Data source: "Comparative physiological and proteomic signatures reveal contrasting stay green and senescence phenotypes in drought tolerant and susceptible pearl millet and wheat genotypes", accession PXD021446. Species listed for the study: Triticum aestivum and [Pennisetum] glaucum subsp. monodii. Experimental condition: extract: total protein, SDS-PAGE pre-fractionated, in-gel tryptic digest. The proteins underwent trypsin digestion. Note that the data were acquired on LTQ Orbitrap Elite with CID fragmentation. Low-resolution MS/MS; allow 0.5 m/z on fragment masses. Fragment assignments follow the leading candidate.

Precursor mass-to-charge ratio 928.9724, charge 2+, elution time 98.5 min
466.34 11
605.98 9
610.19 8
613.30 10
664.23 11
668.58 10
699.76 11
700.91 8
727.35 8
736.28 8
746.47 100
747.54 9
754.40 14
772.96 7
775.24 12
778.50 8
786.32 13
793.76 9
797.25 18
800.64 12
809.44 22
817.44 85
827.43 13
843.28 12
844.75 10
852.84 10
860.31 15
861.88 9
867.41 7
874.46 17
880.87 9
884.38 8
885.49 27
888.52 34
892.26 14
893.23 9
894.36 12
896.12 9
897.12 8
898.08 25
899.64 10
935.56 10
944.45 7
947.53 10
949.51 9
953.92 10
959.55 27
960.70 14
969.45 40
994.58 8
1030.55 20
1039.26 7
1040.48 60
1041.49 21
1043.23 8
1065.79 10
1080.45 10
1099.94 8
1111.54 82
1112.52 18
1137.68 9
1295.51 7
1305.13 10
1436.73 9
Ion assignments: 746.47 (y6), 817.44 (y7 +A), 888.52 (y8 +A), 959.55 (y9 +A), 1030.55 (y10 +A), 827.43 (b8), 969.45 (b10 +AA), 1040.48 (b11 +A), 1111.54 (b12 +A), 1436.73 (b15 +PEV), 809.44 (b8-H2O), 613.30 (a6), 747.54 (y6 iso1), 960.70 (y9 iso1), 1041.49 (b11 iso1), 1112.52 (b12 iso1)
First choice: (+42.01)-GSVPEESVAAAAPEVVFR
Reliability: very likely
Other candidates: none in contention
Formula: C82H129N21O28
Monoisotopic mass: 1855.9316 Da
Bond coverage: 6 of 17
Protein: 4-coumarate--CoA ligase (CFC21_092141, A0A9R1MTT0)
Measured neutral mass: 1855.930 Da